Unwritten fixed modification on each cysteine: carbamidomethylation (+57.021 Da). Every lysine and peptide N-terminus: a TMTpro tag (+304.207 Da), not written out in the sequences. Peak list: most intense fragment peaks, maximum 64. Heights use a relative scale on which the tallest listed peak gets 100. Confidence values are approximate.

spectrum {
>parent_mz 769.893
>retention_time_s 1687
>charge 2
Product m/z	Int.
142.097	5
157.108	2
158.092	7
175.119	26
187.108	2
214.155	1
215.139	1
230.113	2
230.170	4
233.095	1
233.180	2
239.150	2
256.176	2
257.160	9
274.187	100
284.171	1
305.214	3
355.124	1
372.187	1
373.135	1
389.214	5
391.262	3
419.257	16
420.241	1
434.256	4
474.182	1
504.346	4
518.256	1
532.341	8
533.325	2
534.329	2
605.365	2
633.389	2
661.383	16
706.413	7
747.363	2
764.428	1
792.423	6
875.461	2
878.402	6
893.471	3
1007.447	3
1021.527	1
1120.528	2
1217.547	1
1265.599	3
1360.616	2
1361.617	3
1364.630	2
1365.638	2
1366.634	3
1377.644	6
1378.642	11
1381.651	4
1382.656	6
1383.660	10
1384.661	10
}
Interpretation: NIEMTQEDVR (confidence 99%)
Calculated monoisotopic mass: 1537.7731 Da
Explained intensity: 71%
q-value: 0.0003
Measured neutral mass: 1537.771 Da
Fragment assignments:
mz,ion
157.108,y1-H2O
158.092,y1-NH3
175.119,y1
230.113,int TQ
233.095,int MT
256.176,y2-H2O
257.160,y2-NH3
274.187,y2
305.214,intact tag
355.124,int QED-H2O
372.187,y3-NH3
373.135,int QED
389.214,y3
391.262,a1
419.257,b1
474.182,int TQED
504.346,a2
518.256,y4
532.341,b2
633.389,a3
661.383,b3
747.363,y6
764.428,a4
792.423,b4
875.461,b5-H2O
878.402,y7
893.471,b5
1007.447,y8
1021.527,b6
1120.528,y9
1265.599,b8

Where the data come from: The specimen is from Rattus norvegicus. The sample: material: whole brain. The digest was prepared with trypsin. Data were collected with HCD fragmentation on Orbitrap Fusion.